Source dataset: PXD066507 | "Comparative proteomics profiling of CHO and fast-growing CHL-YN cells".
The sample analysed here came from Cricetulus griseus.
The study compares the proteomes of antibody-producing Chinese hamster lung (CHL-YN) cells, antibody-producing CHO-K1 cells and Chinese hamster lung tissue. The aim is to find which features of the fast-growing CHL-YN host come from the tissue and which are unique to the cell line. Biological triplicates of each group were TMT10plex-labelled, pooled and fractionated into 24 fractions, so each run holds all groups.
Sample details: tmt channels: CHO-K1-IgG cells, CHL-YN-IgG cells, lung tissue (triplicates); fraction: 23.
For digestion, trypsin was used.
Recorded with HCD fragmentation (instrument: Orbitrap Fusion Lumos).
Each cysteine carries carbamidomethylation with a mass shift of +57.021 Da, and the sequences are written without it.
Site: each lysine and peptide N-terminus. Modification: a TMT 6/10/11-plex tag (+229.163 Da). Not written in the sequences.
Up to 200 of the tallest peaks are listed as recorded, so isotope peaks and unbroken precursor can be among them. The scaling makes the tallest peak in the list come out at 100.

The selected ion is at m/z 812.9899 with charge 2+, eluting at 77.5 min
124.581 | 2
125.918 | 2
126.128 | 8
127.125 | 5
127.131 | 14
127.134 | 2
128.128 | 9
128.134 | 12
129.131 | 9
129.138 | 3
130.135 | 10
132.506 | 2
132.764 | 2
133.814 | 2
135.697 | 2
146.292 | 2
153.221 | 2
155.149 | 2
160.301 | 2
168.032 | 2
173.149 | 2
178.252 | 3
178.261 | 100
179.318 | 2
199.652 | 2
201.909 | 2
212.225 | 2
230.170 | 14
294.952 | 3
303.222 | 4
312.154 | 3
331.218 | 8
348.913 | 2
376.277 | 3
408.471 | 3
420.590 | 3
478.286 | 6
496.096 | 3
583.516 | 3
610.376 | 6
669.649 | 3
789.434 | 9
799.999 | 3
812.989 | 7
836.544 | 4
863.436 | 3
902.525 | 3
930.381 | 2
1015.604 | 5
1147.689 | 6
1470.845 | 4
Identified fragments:
- y1 +K, 376.277
- y3 +FS, 610.376
- y5 +IL, 836.544
- y8 +PVD, 1147.689
- b1 +T, 331.218
- b2 +F, 478.286
- b5 +PVD, 789.434
- b6 +I, 902.525
- b7 +L, 1015.604
- a1, 303.222
- prec 2+, 812.989
- internal-PVD, 312.154
- tag ion, 230.170
- tag reporter, 126.128
- tag reporter, 127.125
- tag reporter, 127.131
- tag reporter, 127.134
- tag reporter, 128.128
- tag reporter, 128.134
- tag reporter, 129.131
- tag reporter, 129.138
- tag reporter, 130.135
Best hit: TFPVDILFSK
Est. probability: 99%
Close rivals: none found
Modified residues: only the fixed ones | Error: +0.7 ppm | Explained intensity: 47% | Bonds covered: 6 of 9 | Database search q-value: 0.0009 | Protein match: Pre-mRNA-splicing factor ATP-dependent RNA helicase PRP16 (Dhx38, G3HAH5) | Species: Cricetulus griseus | Precursor neutral mass: 1623.965 Da | Order taken from the database: P3-D5, F8-S9